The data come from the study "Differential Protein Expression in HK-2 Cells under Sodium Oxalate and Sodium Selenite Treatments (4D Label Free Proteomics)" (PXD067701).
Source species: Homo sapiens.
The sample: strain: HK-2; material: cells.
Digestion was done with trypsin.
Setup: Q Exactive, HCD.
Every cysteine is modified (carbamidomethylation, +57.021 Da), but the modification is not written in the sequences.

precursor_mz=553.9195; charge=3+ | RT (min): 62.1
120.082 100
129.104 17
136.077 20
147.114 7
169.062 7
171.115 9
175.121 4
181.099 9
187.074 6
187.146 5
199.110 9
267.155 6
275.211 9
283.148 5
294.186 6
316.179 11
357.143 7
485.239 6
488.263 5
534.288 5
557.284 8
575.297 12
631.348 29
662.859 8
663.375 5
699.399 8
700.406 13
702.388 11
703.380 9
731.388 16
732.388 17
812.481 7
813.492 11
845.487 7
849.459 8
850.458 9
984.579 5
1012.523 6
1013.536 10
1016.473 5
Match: DSFFFGCELSGHTR
Conf.: doubtful, 35%
Measured neutral mass: 1658.737 Da
Assigned peaks:
175.121  y1
557.284  y5
1016.473  y9
120.082  imm. F